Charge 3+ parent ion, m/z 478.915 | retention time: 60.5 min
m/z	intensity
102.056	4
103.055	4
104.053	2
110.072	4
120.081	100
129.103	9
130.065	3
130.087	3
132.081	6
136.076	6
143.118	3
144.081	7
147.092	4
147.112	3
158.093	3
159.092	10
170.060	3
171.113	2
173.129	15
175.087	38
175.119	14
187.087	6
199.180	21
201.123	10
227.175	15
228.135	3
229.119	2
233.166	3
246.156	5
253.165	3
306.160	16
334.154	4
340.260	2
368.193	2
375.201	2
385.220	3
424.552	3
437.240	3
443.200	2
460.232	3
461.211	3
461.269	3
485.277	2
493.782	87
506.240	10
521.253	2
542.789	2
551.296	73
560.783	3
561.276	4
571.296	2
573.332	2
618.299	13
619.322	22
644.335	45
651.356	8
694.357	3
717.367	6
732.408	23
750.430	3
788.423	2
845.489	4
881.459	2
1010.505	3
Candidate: FWDLRVPSC(cam)VR, probability 99%
Formula: C65H99N19O16S
Calculated monoisotopic mass: 1433.7238 Da
Explained intensity: 58%
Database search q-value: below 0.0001
Peak identities:
  175.119 y1
  521.253 y4
  618.299 y5
  717.367 y6
  437.240 y7++
  493.782 y8++
  551.296 y9++
  644.335 y10++
  334.154 b2
  158.093 y1-NH3
  306.160 a2
  201.123 int(DL-CO)
  229.119 int(DL)
  385.220 int(DLR)
  571.296 int(WDLR)
  120.081 imm. F
  159.092 imm. W

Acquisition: Organisms in this study: Homo sapiens and Mus musculus. Conditions of this sample: strain: hiPSC-derived induced neurons; material: induced neurons; time: 3 weeks; extract: postsynaptic density fraction. Digestion enzyme: trypsin. The measurements used Q Exactive as the mass spectrometer and HCD for fragmentation.